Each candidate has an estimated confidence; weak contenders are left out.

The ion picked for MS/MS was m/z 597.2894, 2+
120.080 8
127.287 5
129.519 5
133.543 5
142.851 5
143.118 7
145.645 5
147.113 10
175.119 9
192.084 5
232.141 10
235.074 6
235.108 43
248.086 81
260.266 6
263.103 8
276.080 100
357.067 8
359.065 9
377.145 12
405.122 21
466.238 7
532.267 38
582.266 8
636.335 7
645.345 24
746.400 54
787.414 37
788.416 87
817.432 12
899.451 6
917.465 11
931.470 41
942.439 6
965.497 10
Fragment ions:
120.080: imm. F
175.119: y1
232.141: y2
235.108: a2
263.103: b2
377.145: b3
466.238: y8²⁺
532.267: y4
645.345: y5
746.400: y6
817.432: y7
931.470: y8
Interpretation: DFNATLHYGR
Conf.: 99%
Modifications: none; Formula: C53H76N16O16; Monoisotopic mass: 1192.5625 Da; Measured neutral mass: 1192.564 Da; Order not fixed by the main ion series: D1-F2, H7-Y8

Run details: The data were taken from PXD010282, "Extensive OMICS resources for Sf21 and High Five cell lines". The study covers Spodoptera frugiperda and Trichoplusia ni. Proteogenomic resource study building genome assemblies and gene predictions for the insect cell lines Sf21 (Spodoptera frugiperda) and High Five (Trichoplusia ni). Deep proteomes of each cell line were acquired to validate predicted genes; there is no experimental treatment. The digesting enzyme was trypsin. Where isotope peaks gave a fragment's charge, it was converted to its singly charged m/z.